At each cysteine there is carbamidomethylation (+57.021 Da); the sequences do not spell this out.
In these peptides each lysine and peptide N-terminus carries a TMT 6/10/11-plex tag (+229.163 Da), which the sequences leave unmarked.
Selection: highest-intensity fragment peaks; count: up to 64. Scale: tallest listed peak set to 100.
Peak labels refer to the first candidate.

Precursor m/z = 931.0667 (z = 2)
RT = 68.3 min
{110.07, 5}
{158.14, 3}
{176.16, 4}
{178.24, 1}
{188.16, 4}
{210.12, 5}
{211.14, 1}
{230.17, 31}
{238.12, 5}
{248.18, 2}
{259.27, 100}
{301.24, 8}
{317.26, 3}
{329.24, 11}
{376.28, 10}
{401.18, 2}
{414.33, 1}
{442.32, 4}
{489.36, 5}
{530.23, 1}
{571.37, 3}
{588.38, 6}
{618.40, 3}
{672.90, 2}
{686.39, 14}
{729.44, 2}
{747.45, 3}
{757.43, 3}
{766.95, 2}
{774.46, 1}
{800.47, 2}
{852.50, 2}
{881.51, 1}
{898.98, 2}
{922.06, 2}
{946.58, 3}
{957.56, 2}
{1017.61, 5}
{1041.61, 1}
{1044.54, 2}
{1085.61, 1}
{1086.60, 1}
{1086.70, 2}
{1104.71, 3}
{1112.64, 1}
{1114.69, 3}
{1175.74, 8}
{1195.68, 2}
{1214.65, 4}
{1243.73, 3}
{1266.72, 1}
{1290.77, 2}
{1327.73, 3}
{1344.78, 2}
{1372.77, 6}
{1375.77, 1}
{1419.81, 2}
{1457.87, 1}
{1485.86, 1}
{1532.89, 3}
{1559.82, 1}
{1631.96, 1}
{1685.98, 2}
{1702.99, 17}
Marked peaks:
376.28	y1 +K
489.36	y2 +I
618.40	y3 +E
747.45	y4 +E
1104.71	y5 +K
1175.74	y6 +A
588.38	y6 2+
1290.77	y7 +D
1419.81	y8 +E
1532.89	y9 +I
766.95	y9 2+
329.24	b1 +V
442.32	b2 +I
571.37	b3 +E
686.39	b4 +D
757.43	b5 +A
1114.69	b6 +K
1243.73	b7 +E
1372.77	b8 +E
1485.86	b9 +I
729.44	y4-H2O
1086.70	y5-H2O
301.24	a1
414.33	a2
1344.78	a8
1457.87	a9
922.06	precursor-H2O 2+
230.17	whole tag
Best hit: VIEDAKEEIK (99%)
Modifications: only the fixed ones
Precursor mass error: +0.6 ppm
Explained intensity: 43%
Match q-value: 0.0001
Protein: Pyruvate dehydrogenase E1 component subunit alpha (pdhA, P21881)

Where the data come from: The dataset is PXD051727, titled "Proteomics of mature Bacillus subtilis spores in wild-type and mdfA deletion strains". Derived from Bacillus subtilis PY79. Digestion was done with trypsin. Instrument of acquisition: Orbitrap Fusion.